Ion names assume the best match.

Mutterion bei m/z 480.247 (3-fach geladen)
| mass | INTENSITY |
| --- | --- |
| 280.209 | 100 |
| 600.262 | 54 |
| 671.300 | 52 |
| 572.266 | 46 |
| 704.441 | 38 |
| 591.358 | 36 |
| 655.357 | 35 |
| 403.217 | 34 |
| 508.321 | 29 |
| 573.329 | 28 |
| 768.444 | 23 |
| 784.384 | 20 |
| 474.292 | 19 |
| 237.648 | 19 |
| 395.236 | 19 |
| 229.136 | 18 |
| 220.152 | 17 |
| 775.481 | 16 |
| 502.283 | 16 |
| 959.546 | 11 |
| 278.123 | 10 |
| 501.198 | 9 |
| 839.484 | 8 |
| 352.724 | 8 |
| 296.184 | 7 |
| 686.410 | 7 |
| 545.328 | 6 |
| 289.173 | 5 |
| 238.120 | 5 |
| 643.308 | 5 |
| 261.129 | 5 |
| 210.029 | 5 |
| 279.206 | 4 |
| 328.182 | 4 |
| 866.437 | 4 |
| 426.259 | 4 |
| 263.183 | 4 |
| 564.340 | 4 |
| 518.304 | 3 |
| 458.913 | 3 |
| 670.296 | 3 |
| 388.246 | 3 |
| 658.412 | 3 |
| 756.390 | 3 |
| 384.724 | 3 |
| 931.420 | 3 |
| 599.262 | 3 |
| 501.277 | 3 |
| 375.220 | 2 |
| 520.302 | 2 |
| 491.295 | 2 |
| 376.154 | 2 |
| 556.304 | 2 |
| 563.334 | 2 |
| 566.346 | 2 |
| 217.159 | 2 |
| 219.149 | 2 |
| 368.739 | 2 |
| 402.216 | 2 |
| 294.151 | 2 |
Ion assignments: y2+ (280.209), b5+ (600.262), b6+ (671.300), a5+ (572.266), y6-CH4SO+ (704.441), y5-CH4SO+ (591.358), y5+ (655.357), b4-H3PO4+ (403.217), y4+ (508.321), y6+ (768.444), b7+ (784.384), y3+ (395.236), b2+ (220.152), y7-CH4SO+ (775.481), b5-H3PO4+ (502.283), b4+ (501.198), y7+ (839.484), y6-CH4SO++ (352.724), y5-CH4SO++ (296.184), b7-H3PO4+ (686.410), b3-H3PO4+ (289.173), a6+ (643.308), internal LM(+15.99) (261.129), y5++ (328.182), y2-NH3+ (263.183), precursor-CH4SO+++ (458.913), a7+ (756.390), y6++ (384.724), b8+ (931.420), y4-NH3+ (491.295), internal M(+15.99)LD (376.154)
Possible identities:
1) R(+6.02)GS(+79.97)NVALM(+15.99)LDVR(+6.02) (0.99)
Formula: C43[13C]12H100N19O21PS; Monoisotopic mass: 1437.7202 Da; Matched intensity: 78%; Bonds covered: 8 of 11; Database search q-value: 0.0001; Protein: Tyrosine-protein phosphatase non-receptor type 7 (PTPN7, P35236); Protein positions: 42-53; Species: Homo sapiens; Neutral mass: 1437.719 Da; Stretches of unproven order: R1-G2, S3-N4, V11-R12

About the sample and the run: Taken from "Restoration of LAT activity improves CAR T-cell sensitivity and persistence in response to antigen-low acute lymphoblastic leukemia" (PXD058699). The sample originates from Homo sapiens. Proteolysis was carried out with trypsin. Run on Q Exactive HF-X. Peaks come from MaxQuant's processed lists, in which most multiply charged fragments are given as 1+.